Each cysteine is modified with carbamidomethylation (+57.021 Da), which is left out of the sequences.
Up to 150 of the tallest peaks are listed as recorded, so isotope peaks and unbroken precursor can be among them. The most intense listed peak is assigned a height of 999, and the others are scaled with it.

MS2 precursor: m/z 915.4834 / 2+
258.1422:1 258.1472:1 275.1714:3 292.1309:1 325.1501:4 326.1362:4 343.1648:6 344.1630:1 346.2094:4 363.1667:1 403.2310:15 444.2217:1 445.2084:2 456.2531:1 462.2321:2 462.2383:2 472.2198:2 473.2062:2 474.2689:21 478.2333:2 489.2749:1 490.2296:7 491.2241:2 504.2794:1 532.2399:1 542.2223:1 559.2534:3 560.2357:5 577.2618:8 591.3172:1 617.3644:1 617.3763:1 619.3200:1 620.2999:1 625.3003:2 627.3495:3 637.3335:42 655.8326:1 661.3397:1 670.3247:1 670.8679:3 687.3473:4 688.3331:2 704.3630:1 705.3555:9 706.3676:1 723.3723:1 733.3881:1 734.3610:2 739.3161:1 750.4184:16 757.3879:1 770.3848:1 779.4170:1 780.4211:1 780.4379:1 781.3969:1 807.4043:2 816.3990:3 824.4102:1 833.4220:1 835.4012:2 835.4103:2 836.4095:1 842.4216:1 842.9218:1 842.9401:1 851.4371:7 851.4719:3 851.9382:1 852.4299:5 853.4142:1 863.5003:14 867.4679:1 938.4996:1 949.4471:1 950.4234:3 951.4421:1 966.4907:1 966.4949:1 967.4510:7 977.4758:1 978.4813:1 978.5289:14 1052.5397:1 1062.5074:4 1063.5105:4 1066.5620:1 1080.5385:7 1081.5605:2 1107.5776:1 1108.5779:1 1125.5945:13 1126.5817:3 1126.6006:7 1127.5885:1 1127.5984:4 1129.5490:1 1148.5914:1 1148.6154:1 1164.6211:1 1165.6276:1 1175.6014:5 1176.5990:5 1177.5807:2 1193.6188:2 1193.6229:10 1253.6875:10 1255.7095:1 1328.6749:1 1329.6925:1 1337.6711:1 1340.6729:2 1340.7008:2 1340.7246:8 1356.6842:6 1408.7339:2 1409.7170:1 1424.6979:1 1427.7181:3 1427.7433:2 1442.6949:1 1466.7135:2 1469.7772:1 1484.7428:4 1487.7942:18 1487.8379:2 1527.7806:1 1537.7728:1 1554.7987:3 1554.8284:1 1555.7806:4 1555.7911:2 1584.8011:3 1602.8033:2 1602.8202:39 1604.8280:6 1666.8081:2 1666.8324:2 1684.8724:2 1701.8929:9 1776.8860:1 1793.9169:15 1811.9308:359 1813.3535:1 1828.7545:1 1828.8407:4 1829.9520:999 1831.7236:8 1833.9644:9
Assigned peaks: [(275.1714, "y2 +QK"), (346.2094, "y3 +A"), (403.2310, "y4 +G"), (474.2689, "y5 +A"), (637.3335, "y6 +Y"), (750.4184, "y7 +I"), (863.5003, "y8 +L"), (978.5289, "y9 +D"), (1125.5945, "y10 +F"), (1253.6875, "y11 +K"), (627.3495, "y11 2+"), (1340.7246, "y12 +S"), (670.8679, "y12 2+"), (1487.7942, "y13 +F"), (1602.8202, "y14 +D"), (1701.8929, "y15 +V"), (343.1648, "b3 +QVD"), (490.2296, "b4 +F"), (577.2618, "b5 +S"), (705.3555, "b6 +K"), (852.4299, "b7 +F"), (967.4510, "b8 +D"), (1080.5385, "b9 +L"), (1193.6229, "b10 +I"), (1356.6842, "b11 +Y"), (1427.7181, "b12 +A"), (1484.7428, "b13 +G"), (1555.7806, "b14 +A"), (842.4216, "b15 2+ +Q"), (258.1472, "y2-NH3"), (620.2999, "y6-NH3"), (733.3881, "y7-NH3"), (1107.5776, "y10-H2O"), (1469.7772, "y13-H2O"), (1584.8011, "y14-H2O"), (1684.8724, "y15-NH3"), (842.9401, "y15-NH3 2+"), (325.1501, "b3-H2O"), (326.1362, "b3-NH3"), (472.2198, "b4-H2O"), (473.2062, "b4-NH3"), (559.2534, "b5-H2O"), (560.2357, "b5-NH3"), (687.3473, "b6-H2O"), (688.3331, "b6-NH3"), (835.4012, "b7-NH3"), (949.4471, "b8-H2O"), (950.4234, "b8-NH3"), (1176.5990, "b10-NH3"), (1409.7170, "b12-H2O"), (734.3610, "b13-NH3 2+"), (1537.7728, "b14-H2O"), (1666.8081, "b15-NH3"), (833.4220, "b15-H2O 2+"), (462.2383, "a4"), (1052.5397, "a9"), (1165.6276, "a10"), (1527.7806, "a14"), (1829.9520, "precursor"), (836.4095, "b7-NH3 13C"), (842.9218, "b15 2+ 13C"), (1108.5779, "y10-H2O 13C"), (1126.6006, "y10 13C"), (1127.5984, "y10 13C2")]
Likeliest peptide: QVDFSKFDLIYAGAQK
Chance of being right: 90%
Competing matches: nothing close
Mods: none; Error: +8.9 ppm; Neutral mass: 1828.952 Da

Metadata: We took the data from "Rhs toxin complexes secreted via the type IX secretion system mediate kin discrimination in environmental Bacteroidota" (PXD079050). The sample was taken from Chryseobacterium nematophagum. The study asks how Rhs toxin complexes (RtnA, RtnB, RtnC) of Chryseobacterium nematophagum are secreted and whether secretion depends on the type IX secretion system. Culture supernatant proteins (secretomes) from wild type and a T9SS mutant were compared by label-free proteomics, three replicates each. Peptides were produced with trypsin as the protease. Spectra were acquired on timsTOF HT.